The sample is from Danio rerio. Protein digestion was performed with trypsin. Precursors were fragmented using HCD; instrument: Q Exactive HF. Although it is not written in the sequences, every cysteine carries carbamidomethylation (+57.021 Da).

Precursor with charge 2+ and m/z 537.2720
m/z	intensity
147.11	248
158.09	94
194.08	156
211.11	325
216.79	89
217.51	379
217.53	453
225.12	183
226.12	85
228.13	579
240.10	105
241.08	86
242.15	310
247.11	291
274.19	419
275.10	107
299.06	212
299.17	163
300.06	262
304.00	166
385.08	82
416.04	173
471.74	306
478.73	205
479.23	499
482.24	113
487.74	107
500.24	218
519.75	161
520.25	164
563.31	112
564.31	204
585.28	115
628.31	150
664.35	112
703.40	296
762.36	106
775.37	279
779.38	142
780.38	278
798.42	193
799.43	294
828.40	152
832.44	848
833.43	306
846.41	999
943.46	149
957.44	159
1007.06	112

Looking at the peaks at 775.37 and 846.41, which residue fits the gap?
The residue matching the gap of 71.04 is alanine (A), residue mass 71.04.

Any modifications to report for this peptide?
No.

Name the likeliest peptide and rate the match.
VQAFQHTDK
Confidence in the match: 0.99
Could also be: none found

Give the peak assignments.
y1 147.11, b2-NH3 211.11, b2 228.13, b3 299.17, y8-H2O^2 478.73, y8-NH3^2 479.23, y4-H2O 482.24, y8^2 487.74, y4 500.24, y5 628.31, y6 775.37, y7-H2O 828.40, y7 846.41, y8-NH3 957.44

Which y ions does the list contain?
y1, y4, y5, y6, y7 and y8.